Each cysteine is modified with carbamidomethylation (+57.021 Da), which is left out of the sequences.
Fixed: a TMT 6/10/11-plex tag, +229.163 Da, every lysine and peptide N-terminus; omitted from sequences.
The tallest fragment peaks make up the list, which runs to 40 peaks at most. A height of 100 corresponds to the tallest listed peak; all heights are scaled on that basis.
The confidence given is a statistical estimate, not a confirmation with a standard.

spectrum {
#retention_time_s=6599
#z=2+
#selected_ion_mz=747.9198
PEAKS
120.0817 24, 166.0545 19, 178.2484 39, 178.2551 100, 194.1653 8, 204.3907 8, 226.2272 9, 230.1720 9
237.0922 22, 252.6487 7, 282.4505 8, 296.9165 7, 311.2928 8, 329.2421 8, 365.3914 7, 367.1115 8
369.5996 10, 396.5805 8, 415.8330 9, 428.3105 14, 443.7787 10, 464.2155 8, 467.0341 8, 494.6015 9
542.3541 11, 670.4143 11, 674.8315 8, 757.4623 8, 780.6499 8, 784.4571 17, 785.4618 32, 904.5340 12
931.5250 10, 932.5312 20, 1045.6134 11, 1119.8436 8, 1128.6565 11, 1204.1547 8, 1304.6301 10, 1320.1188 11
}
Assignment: VVNQNFLTLAM[Oxidation]
ID confidence: 0.99
Mods: oxidation on M11; Formula: C64[13C]4H112N15[15N]O19S; Calculated mass: 1493.8115 Da; Mass error: +9.1 ppm; Share of listed intensity explained: 26%; Cleavages seen: 8 of 10; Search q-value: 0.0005; Observed mass: 1493.825 Da; Cleavage: one end was not made by the enzyme; Residues the ladder does not order: L7-L9
What each peak is: y1 = 166.0545 | y2 = 237.0922 | b1 = 329.2421 | b2 = 428.3105 | b3 = 542.3541 | b4 = 670.4143 | b5 = 784.4571 | b6 = 931.5250 | imm. F = 120.0817 | intact tag = 230.1720

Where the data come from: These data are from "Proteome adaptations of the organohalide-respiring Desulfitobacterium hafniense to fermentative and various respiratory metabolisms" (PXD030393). Organism(s): Desulfitobacterium hafniense DCB-2. Enzyme: trypsin. Recorded with HCD fragmentation (instrument: Orbitrap Fusion Lumos).